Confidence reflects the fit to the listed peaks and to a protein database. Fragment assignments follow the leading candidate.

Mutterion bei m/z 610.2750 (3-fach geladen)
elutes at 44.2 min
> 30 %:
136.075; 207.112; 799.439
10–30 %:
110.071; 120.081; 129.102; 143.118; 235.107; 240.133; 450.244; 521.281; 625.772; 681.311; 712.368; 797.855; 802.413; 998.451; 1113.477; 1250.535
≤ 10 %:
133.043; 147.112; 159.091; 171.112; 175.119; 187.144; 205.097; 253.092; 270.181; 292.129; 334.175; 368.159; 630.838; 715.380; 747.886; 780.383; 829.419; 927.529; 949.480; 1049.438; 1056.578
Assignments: y1 +R at 175.119; y4 +GFA at 450.244; y5 +A at 521.281; y6 +C[+57.0215] at 681.311; y7 +V at 780.383; y9 +SM at 998.451; y10 +D at 1113.477; y11 +H at 1250.535; y11^2 at 625.772; y15^2 at 797.855; b2 +AY at 235.107; b3 +G at 292.129; b10 at 1049.438; a2 at 207.112; int GF at 205.097; int HD at 253.092; H immonium at 110.071; F immonium at 120.081; C(cam) immonium at 133.043; Y immonium at 136.075
Suggested sequence: AYGSSIHDSMVC[+57.0215]AGFAR, probability 0.99
Formula: C77H117N23O25S2; Theoretical neutral mass: 1827.8032 Da; Intensity explained: 61%; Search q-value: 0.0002; Source protein: Uncharacterized protein LOC116301615 (LOC116301615, A0A6P8IID2); Observed mass: 1827.803 Da
Another precursor seems to contribute: GIYAYGFEKPSAIQQR (3+), giving b2 at 171.112; b3 at 334.175; y7 at 799.439; y8 at 927.529; y9 at 1056.578

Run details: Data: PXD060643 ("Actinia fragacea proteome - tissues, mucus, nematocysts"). The sample was sourced from Actinia fragacea. Sample conditions: material: nematocysts; extract: SDT buffer protein extract, trypsin digest. The peptides result from digestion with trypsin. MS/MS acquired on Q Exactive HF.